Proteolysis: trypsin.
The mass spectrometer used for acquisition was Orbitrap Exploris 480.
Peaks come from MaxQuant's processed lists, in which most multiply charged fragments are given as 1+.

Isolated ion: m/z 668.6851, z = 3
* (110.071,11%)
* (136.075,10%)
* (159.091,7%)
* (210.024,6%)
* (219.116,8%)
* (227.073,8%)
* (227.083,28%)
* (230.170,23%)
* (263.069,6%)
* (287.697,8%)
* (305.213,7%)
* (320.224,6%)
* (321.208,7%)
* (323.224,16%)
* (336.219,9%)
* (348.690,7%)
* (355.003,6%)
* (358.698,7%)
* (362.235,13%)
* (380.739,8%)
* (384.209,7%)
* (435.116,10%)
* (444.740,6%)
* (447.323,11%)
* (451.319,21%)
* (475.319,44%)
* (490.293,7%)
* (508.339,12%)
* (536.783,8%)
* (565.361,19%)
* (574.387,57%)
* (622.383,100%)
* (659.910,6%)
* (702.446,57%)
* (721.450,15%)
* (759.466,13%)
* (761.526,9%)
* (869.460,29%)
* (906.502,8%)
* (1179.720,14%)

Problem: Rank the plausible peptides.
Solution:
  (+304.21)-GIVQGM(+15.99)DDM(+15.99)VGGGK(+304.21) | 99%

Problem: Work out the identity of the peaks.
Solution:
int. M(+15.99)D	263.07
whole tag	305.21
b1	362.24
int. GM(+15.99)DD	435.12
a2	447.32
y1	451.32
b2	475.32
y2	508.34
y3	565.36
b3	574.39
y4	622.38
b4	702.45
y5	721.45
b5	759.47
b6	906.50

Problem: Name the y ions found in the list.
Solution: y1, y2, y3, y4 and y5.